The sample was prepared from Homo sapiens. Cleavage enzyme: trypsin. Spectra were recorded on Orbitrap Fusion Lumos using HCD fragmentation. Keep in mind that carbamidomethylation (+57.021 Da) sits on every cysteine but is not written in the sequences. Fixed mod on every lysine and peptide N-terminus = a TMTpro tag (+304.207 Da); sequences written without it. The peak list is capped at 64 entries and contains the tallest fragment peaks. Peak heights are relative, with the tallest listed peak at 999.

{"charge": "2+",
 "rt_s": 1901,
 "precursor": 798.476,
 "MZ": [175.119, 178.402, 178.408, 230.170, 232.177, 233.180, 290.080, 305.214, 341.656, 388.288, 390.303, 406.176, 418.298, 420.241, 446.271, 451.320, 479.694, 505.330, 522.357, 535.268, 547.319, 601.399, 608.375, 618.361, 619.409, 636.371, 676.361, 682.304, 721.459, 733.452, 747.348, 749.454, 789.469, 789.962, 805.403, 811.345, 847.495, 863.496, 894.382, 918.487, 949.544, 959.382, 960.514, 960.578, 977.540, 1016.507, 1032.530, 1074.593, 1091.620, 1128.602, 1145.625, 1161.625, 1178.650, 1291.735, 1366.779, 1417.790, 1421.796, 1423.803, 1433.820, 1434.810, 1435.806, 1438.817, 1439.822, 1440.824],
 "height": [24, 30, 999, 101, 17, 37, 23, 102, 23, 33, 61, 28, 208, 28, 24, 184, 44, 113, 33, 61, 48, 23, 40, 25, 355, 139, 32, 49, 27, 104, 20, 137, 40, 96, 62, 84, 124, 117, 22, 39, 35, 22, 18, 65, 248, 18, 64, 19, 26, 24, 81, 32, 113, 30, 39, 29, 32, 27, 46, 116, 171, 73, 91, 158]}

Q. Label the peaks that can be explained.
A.
451.320  y1+ +K
522.357  y2+ +A
619.409  y3+ +P
733.452  y4+ +N
847.495  y5+ +N
960.578  y6+ +I
1091.620  y7+ +M
1178.650  y8+ +S
418.298  b1+ +I
505.330  b2+ +S
636.371  b3+ +M
749.454  b4+ +I
863.496  b5+ +N
977.540  b6+ +N
1074.593  b7+ +P
1145.625  b8+ +A
601.399  y3-H2O+
1161.625  y8-NH3+
618.361  b3-H2O+
960.514  b6-NH3+
1128.602  b8-NH3+
390.303  a1+
608.375  a3+
721.459  a4+
949.544  a6+
789.469  precursor-H2O++
789.962  precursor-NH3++
305.214  cleaved tag

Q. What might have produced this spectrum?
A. ISMINNPAK, almost certain

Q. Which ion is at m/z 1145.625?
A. The peak at m/z 1145.625 is the ion b8+, which here means the first 8 residues (ISMINNPA), charge 1+.

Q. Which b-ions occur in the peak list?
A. b1, b2, b3, b4, b5, b6, b7 and b8.

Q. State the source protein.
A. UDP-glucose:glycoprotein glucosyltransferase 1 (UGGT1, Q9NYU2), residues 793 to 801.